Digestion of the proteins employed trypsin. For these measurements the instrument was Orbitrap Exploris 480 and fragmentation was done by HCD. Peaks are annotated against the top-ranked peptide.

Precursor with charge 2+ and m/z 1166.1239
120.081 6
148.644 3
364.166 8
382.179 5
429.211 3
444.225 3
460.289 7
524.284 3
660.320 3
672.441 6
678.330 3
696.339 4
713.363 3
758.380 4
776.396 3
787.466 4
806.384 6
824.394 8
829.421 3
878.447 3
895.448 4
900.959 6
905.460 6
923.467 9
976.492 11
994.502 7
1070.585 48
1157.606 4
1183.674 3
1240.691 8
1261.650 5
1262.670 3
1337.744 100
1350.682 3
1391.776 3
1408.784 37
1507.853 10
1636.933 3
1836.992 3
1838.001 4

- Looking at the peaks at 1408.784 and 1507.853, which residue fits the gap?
  Subtraction gives 99.069, which matches the residue mass of valine (V) (99.068).

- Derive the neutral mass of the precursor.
  The value is 2330.233 Da, the product of (m/z − 1.00728) and 2.

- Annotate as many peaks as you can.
  1337.744  y13
1070.585  y10
1408.784  y14
976.492  b10-18
1507.853  y15
923.467  b9
364.166  b3-18
1240.691  y12
824.394  b8
994.502  b10
460.289  y4
672.441  y6
120.081  imm F
806.384  b8-18
905.460  b9-18
382.179  b3
1261.650  b13
696.339  b7
1157.606  parent-17^2+
1838.001  y19 M+1
787.466  y7
678.330  b7-18
1836.992  y19
1183.674  y11

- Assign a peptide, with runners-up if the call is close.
  * FSFLGGSQVAPGLPGEDLVTALR - 99%